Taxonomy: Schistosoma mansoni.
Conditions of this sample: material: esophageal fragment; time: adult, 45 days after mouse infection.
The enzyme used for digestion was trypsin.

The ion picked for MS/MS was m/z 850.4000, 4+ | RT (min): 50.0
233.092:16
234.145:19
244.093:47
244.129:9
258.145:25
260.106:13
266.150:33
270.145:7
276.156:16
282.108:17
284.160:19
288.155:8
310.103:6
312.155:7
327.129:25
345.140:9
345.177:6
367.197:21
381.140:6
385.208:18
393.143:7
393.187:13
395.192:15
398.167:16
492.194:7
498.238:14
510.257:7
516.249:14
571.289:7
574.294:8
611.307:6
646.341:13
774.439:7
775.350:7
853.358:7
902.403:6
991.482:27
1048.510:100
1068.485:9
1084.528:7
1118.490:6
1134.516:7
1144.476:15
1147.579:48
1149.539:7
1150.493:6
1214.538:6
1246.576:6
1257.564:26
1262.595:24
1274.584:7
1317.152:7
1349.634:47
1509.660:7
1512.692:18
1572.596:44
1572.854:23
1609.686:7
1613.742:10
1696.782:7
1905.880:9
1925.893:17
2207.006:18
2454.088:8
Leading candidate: IDPSVTMMQVEDKPDVTYSDVGGC(cam)KEQIEK
Est. probability: 0.90
Not ruled out: none found
PTMs: carbamidomethylation on C24
Elemental formula: C143H232N36O53S3
Theoretical neutral mass: 3397.5728 Da
Matched intensity: 48%
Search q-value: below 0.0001
Order taken from the database: I1-E11, D12-V16, E26-I28, E29-K30
Marked peaks: {"y2-H2O": 258.145, "PSV-H2O internal": 266.150, "SVT-H2O internal": 270.145, "y2": 276.156, "PSV internal": 284.160, "SVT internal": 288.155, "y7^3+": 312.155, "PSVT internal": 385.208, "b4-H2O": 395.192, "TMMQ internal": 492.194, "y9-NH3^2+": 516.249, "y10^2+": 574.294, "y5": 646.341, "y6": 774.439, "y8": 991.482, "y9": 1048.510, "y19^2+": 1084.528, "y10": 1147.579, "b11-NH3": 1214.538, "y11": 1262.595, "y12": 1349.634, "y13": 1512.692, "y14": 1613.742}
Probable second peptide in the scan: DQTASELEEYKIQM(ox)EETFESK (3+, m/z 851.05): y2 234.145, b2 244.093, b3 345.140, y4 510.257, y5 611.307, y9 1144.476, y10 1257.564, y18 2207.006